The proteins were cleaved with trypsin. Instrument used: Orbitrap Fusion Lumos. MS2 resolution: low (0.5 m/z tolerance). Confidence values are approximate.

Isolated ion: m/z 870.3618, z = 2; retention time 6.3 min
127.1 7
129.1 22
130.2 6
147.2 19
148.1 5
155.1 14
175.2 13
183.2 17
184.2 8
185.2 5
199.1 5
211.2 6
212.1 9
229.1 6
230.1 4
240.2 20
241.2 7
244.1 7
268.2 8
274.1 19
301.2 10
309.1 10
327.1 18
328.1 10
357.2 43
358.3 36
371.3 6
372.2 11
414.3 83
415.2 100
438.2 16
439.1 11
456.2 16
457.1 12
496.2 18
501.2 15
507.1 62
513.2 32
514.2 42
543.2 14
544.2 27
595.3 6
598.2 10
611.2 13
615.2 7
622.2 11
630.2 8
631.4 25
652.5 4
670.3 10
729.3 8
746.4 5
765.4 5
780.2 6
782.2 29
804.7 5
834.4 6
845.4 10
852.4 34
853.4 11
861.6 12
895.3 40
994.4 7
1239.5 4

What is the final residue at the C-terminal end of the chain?
It is arginine (R).

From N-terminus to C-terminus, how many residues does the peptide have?
The peptide has 15 residues.

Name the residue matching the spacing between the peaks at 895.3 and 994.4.
The separation is 99.1, consistent with valine (V) at residue mass 99.1.

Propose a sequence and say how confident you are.
KGDAENMVLC[+57.0215]DGC[+57.0215]DR
Match confidence: firm, 99%
Competing matches: none

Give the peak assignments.
y1+ at 175.2, b3+ at 301.2, b4+ at 372.2, b5+ at 501.2, y4+ at 507.1, b6-NH3+ at 598.2, b6+ at 615.2, y5+ at 622.2, b7-NH3+ at 729.3, b7+ at 746.4, y6+ at 782.2, b8+ at 845.4, y7+ at 895.3, y8+ at 994.4, y10+ at 1239.5

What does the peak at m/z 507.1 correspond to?
m/z 507.1 is labelled y4+, which refers to the last 4 residues (GCDR), charge 1+.

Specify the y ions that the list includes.
y1, y4, y5, y6, y7, y8 and y10.